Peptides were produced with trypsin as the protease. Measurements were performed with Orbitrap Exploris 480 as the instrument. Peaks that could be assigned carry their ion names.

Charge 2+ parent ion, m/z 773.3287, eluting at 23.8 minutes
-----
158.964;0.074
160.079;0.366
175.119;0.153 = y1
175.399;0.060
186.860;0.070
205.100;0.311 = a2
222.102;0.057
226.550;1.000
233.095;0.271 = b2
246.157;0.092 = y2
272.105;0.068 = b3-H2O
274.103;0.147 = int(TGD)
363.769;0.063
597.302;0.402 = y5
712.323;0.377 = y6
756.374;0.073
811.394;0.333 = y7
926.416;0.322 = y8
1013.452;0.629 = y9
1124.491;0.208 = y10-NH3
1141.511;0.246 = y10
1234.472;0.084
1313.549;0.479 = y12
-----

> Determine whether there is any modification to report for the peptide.
No, nothing to report.

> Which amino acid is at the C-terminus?
R, arginine.

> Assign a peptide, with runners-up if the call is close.
1. MTGDQSDVDSTYAR | 0.99

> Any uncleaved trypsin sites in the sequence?
No missed sites.

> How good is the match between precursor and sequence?
The computed m/z is 773.3279; the error is therefore +1.0 ppm.